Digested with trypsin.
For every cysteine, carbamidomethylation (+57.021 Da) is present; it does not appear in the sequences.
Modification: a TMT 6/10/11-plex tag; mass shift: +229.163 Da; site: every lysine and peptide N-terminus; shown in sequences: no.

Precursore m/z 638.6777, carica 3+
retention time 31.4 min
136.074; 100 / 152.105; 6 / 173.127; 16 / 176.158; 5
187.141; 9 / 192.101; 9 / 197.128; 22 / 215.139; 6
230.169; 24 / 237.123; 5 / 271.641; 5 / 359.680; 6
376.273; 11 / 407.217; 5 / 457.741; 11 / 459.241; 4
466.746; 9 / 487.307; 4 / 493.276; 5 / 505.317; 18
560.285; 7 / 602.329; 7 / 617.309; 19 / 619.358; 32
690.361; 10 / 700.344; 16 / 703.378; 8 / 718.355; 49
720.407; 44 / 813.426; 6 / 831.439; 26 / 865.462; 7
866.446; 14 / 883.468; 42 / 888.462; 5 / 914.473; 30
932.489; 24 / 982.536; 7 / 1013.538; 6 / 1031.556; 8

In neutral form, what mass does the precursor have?
Result 1913.011 Da; calc: (m/z − 1.00728) × 3.

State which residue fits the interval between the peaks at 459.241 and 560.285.
Delta = 101.044; match: threonine (T) (residue mass 101.048).

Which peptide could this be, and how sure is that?
1. DNTGTLTVYTNEK (99%)

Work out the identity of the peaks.
immonium Y at 136.074, int. TL-H2O at 197.128, int. TL at 215.139, cleaved tag at 230.169, y1 at 376.273, b2 at 459.241, y2-H2O at 487.307, y2 at 505.317, b3 at 560.285, y3-NH3 at 602.329, b4 at 617.309, y3 at 619.358, a5 at 690.361, b5-H2O at 700.344, y4-NH3 at 703.378, b5 at 718.355, y4 at 720.407, b6-H2O at 813.426, b6 at 831.439, y5-H2O at 865.462, y5-NH3 at 866.446, y5 at 883.468, b7-H2O at 914.473, b7 at 932.489, y6 at 982.536, b8-H2O at 1013.538, b8 at 1031.556

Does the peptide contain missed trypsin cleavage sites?
There are none.

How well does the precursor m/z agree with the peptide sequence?
That is an error of -1.8 ppm, since the calculated m/z is 638.6789.

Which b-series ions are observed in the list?
b2, b3, b4, b5, b6, b7 and b8.